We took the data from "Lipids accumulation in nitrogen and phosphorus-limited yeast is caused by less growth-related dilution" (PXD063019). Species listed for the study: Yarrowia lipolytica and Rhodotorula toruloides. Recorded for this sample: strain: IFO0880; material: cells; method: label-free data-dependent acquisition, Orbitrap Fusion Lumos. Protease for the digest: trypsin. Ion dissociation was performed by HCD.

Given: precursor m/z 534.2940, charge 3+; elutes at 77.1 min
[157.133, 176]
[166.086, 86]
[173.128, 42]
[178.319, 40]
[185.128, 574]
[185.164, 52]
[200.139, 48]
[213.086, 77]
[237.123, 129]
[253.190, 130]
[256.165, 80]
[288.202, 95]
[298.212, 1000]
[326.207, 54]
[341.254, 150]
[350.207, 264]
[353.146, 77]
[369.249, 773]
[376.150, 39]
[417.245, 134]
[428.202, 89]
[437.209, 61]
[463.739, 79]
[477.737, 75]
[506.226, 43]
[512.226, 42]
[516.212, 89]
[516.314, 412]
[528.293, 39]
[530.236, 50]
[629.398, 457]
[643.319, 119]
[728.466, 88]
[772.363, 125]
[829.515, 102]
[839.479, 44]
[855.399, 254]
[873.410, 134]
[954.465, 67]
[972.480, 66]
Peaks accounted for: {"y2": 288.202, "y3": 417.245, "y4": 516.314, "y5": 629.398, "y6": 728.466, "y7": 829.515, "b4": 530.236, "b5": 643.319, "b6": 772.363, "b7": 873.410, "b7++": 437.209, "b8": 972.480, "b4-H2O": 512.226, "b7-H2O": 855.399, "b7-H2O++": 428.202, "b8-H2O": 954.465, "b8-H2O++": 477.737, "precursor-H2O+++": 528.293}
Proposed peptides:
1. HQYTLETVLVELR	0.99
Molecular formula: C72H117N19O22 | Precursor mass error: -1.2 ppm | Share of listed intensity explained: 37% | Bond coverage: 8 of 12 | Neutral mass: 1599.860 Da | Order not fixed by the main ion series: H1-T4, L12-R13